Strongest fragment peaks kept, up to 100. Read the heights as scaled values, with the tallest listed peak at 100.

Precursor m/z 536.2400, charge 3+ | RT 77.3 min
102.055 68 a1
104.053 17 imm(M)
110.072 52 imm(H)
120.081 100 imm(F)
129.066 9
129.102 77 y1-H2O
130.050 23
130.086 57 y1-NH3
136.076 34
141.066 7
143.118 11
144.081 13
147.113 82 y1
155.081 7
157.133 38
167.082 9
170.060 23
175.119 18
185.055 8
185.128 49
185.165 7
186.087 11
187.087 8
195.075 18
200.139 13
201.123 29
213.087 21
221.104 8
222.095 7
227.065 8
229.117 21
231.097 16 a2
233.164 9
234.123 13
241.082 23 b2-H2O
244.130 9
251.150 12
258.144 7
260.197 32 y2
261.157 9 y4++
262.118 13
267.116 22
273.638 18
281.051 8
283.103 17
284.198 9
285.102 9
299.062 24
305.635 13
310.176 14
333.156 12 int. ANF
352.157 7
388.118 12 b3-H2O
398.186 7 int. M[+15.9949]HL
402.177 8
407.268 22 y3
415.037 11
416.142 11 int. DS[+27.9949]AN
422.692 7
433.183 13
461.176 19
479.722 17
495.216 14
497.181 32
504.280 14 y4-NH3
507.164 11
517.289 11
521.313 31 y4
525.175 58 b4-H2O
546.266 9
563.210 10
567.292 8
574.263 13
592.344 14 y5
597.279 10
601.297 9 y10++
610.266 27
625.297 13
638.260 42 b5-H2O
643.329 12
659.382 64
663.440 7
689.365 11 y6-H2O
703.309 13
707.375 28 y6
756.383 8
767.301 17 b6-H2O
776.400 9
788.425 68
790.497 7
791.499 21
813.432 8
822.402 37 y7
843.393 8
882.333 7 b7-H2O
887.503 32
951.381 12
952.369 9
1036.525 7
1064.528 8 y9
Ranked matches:
- EEM[+15.9949]HLEDS[+27.9949]ANFIK: 0.90
Mods: oxidation on M3 and formylation on S8
Calculated monoisotopic mass: 1605.6981 Da
Matched intensity: 44%
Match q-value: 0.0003

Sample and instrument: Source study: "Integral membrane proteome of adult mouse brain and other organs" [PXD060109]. The sample originates from Mus musculus. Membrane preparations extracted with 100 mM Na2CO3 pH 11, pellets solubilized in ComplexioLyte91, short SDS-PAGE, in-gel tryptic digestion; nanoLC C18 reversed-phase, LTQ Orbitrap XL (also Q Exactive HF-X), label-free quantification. Experimental condition: genotype: wild type; material: heart; extract: integral membrane fraction (carbonate-extracted); time: adult. Peptides were generated by digestion with trypsin.